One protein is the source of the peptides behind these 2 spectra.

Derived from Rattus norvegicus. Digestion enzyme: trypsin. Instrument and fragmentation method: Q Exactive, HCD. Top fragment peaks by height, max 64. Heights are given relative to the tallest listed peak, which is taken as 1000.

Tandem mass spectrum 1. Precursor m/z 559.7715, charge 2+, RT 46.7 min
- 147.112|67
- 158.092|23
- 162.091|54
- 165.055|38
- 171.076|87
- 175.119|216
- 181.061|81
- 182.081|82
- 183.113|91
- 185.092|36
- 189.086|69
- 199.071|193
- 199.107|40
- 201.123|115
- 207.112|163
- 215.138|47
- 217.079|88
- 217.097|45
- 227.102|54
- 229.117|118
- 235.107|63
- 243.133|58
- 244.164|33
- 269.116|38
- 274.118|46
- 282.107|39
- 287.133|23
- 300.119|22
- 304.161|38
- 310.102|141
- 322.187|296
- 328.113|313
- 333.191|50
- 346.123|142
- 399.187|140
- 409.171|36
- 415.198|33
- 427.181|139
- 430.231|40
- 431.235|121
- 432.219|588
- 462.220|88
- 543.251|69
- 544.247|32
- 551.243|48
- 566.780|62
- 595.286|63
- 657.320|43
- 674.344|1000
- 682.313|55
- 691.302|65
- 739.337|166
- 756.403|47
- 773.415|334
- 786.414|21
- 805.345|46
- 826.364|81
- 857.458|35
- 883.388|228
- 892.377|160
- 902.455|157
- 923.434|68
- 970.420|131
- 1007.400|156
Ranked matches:
1. ESEVLEGAER - high
Assigned peaks: 175.119: y(1) | 304.161: y(2) | 432.219: y(4) | 674.344: y(6) | 773.415: y(7) | 902.455: y(8) | 217.079: b(2) | 346.123: b(3) | 158.092: y(1)-NH3 | 287.133: y(2)-NH3 | 543.251: y(5)-H2O | 657.320: y(6)-NH3 | 199.071: b(2)-H2O | 328.113: b(3)-H2O | 427.181: b(4)-H2O | 189.086: a(2) | 201.123: internal EV-CO | 215.138: internal LE-CO | 229.117: internal EV | 243.133: internal LE

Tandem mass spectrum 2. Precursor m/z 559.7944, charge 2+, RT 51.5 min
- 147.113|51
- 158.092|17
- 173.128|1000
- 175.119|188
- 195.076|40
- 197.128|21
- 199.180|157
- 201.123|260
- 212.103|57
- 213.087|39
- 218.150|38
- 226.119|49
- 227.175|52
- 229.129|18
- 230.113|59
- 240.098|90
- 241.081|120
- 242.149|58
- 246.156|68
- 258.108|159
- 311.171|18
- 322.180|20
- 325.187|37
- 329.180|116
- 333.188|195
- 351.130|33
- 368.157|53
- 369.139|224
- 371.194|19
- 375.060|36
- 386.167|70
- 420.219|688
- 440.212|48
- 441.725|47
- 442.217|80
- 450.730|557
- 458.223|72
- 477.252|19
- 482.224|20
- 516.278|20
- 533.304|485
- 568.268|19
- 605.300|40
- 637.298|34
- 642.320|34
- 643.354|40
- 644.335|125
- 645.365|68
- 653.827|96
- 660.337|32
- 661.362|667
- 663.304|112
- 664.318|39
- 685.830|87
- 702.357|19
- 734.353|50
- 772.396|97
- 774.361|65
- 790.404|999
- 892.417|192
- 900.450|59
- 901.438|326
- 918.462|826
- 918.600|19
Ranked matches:
1. SLQEQLSSAR - high
Assigned peaks: 175.119: y(1) | 246.156: y(2) | 333.188: y(3) | 420.219: y(4) | 533.304: y(5) | 661.362: y(6) | 790.404: y(7) | 918.462: y(8) | 516.278: y(9)^2 | 201.123: b(2) | 329.180: b(3) | 458.223: b(4) | 158.092: y(1)-NH3 | 229.129: y(2)-NH3 | 643.354: y(6)-H2O | 644.335: y(6)-NH3 | 322.180: y(6)-H2O^2 | 772.396: y(7)-H2O | 900.450: y(8)-H2O | 901.438: y(8)-NH3 | 450.730: y(8)-H2O^2 | 311.171: b(3)-H2O | 440.212: b(4)-H2O | 568.268: b(5)-H2O | 173.128: a(2) | 230.113: internal QE-CO | 240.098: internal QE-H2O | 242.149: internal LQ | 258.108: internal QE | 368.157: internal QEQ-H2O | 371.194: internal LQE | 386.167: internal QEQ

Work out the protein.
Golgin B1 (Golgb1, G3V6A8).